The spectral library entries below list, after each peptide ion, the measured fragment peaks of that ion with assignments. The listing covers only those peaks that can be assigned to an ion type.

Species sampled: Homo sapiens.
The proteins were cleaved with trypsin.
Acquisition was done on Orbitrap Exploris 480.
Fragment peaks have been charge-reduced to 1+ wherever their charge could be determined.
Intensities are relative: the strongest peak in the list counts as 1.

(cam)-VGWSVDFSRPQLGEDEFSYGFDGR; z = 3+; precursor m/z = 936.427
2651.209=1.00 y23
2594.185=0.82 y22
2321.071=0.44 y20
214.120=0.41 b2
2106.965=0.28 y18
1111.505=0.24 y19(2+)
232.141=0.17 y2
400.199=0.12 b3
801.355=0.08 y7
1077.474=0.08 y9
487.229=0.08 b4
2390.092=0.08 y21-H2O
1716.761=0.07 y15
1091.539=0.07 b9
469.220=0.07 b4-H2O
948.423=0.06 y8
1378.564=0.06 y12
551.259=0.06 y5
714.324=0.05 y6
2203.977=0.05 y19-H2O
2633.221=0.05 y23-H2O
1192.495=0.04 y10
568.289=0.04 b5-H2O
701.329=0.04 b6
372.202=0.03 a3
2634.185=0.03 y23-NH3
930.444=0.02 b16(2+)
2577.185=0.02 y22-NH3
1289.084=0.02 y22-NH3(2+)
Est. probability: 0.90